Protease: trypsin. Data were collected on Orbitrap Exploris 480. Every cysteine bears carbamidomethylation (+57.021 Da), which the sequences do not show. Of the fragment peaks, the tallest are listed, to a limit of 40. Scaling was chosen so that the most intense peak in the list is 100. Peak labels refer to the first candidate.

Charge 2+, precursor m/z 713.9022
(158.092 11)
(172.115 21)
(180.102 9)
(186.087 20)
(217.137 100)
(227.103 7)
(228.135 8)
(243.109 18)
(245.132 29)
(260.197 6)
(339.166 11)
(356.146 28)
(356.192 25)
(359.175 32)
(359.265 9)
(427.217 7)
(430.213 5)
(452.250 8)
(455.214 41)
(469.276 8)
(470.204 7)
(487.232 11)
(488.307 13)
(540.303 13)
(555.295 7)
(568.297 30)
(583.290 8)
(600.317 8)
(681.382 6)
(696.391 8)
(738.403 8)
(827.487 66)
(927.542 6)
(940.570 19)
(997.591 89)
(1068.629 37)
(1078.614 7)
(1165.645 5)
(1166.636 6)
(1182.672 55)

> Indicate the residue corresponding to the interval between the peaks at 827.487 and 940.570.
A residue mass of 113.084, that of leucine or isoleucine (L/I), matches the observed gap of 113.083.

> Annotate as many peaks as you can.
- 260.197: y2
- 359.265: y3
- 488.307: y4
- 827.487: y7
- 940.570: y8
- 997.591: y9
- 1068.629: y10
- 1182.672: y11
- 245.132: b2
- 359.175: b3
- 430.213: b4
- 487.232: b5
- 600.317: b6
- 696.391: y6-H2O
- 1165.645: y11-NH3
- 470.204: b5-NH3
- 583.290: b6-NH3
- 217.137: a2
- 158.092: internal-NA-CO
- 186.087: internal-NA
- 227.103: internal-PE
- 228.135: internal-IN
- 243.109: internal-NAG
- 356.146: internal-PEE
- 356.192: internal-INAG
- 455.214: internal-PEEV
- 568.297: internal-PEEVL

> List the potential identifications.
MINAGLIPEEVLK (confidence 99%)

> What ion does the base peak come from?
The peak at m/z 217.137 comes from a2, that is, the first 2 residues (MI), charge 1+, minus CO.

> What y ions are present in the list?
y2, y3, y4, y7, y8, y9, y10 and y11.

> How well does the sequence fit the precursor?
The theoretical value, m/z 713.9023, yields a relative error of -0.2 ppm.